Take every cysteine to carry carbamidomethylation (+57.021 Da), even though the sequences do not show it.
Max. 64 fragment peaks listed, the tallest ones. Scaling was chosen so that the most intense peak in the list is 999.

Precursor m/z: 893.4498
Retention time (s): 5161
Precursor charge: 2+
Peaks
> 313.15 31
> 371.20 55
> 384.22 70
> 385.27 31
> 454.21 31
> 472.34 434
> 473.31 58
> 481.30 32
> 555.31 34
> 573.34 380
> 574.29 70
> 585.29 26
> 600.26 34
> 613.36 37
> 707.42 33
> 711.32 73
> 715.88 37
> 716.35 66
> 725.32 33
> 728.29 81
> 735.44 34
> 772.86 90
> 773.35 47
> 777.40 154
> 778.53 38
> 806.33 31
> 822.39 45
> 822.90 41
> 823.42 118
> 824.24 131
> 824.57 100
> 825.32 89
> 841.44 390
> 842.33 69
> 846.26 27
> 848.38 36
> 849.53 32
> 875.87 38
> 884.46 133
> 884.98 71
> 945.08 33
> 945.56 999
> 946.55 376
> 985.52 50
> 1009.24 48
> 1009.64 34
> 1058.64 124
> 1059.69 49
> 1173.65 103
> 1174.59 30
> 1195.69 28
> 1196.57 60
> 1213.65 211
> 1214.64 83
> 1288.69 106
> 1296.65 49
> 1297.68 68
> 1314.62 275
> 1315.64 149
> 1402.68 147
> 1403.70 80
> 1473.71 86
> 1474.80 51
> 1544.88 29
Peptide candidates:
1. AAVAANDDLPAGFTPLDK - 0.99
Modifications: none; Elemental formula: C79H124N20O27; Calculated mass: 1784.8945 Da; Precursor error: -5.3 ppm; Intensity explained: 83%; Cleavages seen: 12 of 17; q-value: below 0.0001; Protein match: Uncharacterized protein (AB1Y20_012121, A0AB34INM3); Protein positions: 294-311; Species: Prymnesium parvum; Precursor neutral mass: 1784.885 Da
Peak assignments:
  313.15 b4
  384.22 b5
  454.21 y4-H2O
  472.34 y4
  481.30 b6-NH3
  555.31 y5-H2O
  573.34 y5
  574.29 y5+i
  585.29 a7
  613.36 b7
  711.32 b8-NH3
  728.29 b8
  772.86 y15^2
  777.40 y7
  778.53 y7+i
  822.39 y16^2
  823.42 b9-H2O
  841.44 b9
  842.33 b9+i
  848.38 y8
  884.46 parent-H2O^2
  945.56 y9
  946.55 y9+i
  1009.64 b11
  1058.64 y10
  1059.69 y10+i
  1173.65 y11
  1174.59 y11+i
  1195.69 b13-H2O
  1196.57 b13-NH3
  1213.65 b13
  1214.64 b13+i
  1288.69 y12
  1296.65 b14-H2O
  1297.68 b14-NH3
  1314.62 b14
  1315.64 b14+i
  1402.68 y13
  1403.70 y13+i
  1473.71 y14
  1474.80 y14+i
  1544.88 y15

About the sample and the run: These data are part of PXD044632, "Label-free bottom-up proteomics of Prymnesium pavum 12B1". Species: Prymnesium parvum. Sample conditions: strain: 12B1; material: lyophilized cell pellet; extract: tryptic peptides (urea/SDS lysate). Digestion was done with trypsin. MS/MS on Orbitrap Fusion, fragmentation by CID. Fragments were measured at unit resolution, so match them within 0.5 m/z.